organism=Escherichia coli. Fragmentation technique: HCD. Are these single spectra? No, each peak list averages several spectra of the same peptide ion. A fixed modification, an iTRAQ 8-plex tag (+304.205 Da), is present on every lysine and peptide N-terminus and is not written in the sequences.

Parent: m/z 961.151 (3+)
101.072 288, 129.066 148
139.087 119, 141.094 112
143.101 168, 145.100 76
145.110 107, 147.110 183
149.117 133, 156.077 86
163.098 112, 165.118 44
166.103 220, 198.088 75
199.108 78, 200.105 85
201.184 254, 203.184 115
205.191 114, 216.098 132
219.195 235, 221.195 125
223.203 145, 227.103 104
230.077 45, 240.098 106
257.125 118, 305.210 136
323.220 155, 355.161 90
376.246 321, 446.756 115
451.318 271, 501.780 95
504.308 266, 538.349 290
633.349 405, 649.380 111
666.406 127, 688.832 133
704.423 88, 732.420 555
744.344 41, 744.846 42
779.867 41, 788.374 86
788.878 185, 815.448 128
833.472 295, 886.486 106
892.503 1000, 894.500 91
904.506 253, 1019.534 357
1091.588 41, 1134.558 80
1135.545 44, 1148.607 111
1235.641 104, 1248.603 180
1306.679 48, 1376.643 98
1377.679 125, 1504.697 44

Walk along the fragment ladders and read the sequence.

Taking the precursor at m/z 961.151 with its charge of 3+, we get a neutral mass of 2880.431 Da.

y series (read from the C-terminus; start 19.018, water plus a proton):
y1 451.318: +432.300 = K(+304.21)
y2 538.349: +87.031 = S
y3 666.406: +128.057 = Q
y5 892.503: +226.097 = maybe E + P; order not shown
y7 1091.588: +199.085 = maybe A + Q; order not shown
y8 1148.607: +57.019 = G
y9 1235.641: +87.034 = S
y10 1306.679: +71.038 = A
Last y ion to whole peptide (MH+): 1574.76 = an unassigned stretch

From the N-terminus, the b series, with one proton (1.007) as its origin:
b1 376.246: +375.239 = A with the terminal +304.21
b2 504.308: +128.062 = Q
b3 633.349: +129.041 = E
b4 732.420: +99.071 = V
b5 833.472: +101.052 = T
b6 904.506: +71.034 = A
b7 1019.534: +115.028 = D
b8 1134.558: +115.024 = possibly D
b9 1248.603: +114.045 = N
b10 1376.643: +128.040 = Q
b11 1504.697: +128.054 = Q

Between the cleavages of b 1504.697 and y 1306.679, by the precursor mass: 71.07 = A

That gives AQEVTAD[115.024]NQQAASG[199.085][226.097]QSK; these steps do not settle the rest.

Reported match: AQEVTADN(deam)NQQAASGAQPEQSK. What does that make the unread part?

115.024 = N(deam) (calculated 115.027)
199.085 = AQ (calculated 199.096)
226.097 = PE (calculated 226.095)
The peptide's calculated mass is 2880.431 Da.

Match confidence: 85%
Competing matches: AQEVTADNN(deam)QQAASGAQPEQSK (10%)
Annotated peaks under the best match: 101.072 Imm-Q; 129.066 internal GA; 198.088 internal QS-H2O; 199.108 internal PE-CO; 200.105 internal QA; 216.098 internal QS; 227.103 internal PE; 230.077 internal N(deam)N; 257.125 internal QQ; 305.210 cleaved tag; 355.161 internal QPE; 376.246 b_1; 446.756 y_5^2+; 451.318 y_1; 501.780 y_6-H2O^2+; 504.308 b_2; 538.349 y_2; 633.349 b_3; 649.380 y_3-NH3; 666.406 y_3; 704.423 a_4; 732.420 b_4; 815.448 b_5-H2O; 833.472 b_5; 886.486 b_6-H2O; 892.503 y_5; 904.506 b_6; 1019.534 b_7; 1091.588 y_7; 1134.558 b_8; 1135.545 b_8 isotope; 1148.607 y_8; 1235.641 y_9; 1248.603 b_9; 1306.679 y_10; 1376.643 b_10; 1504.697 b_11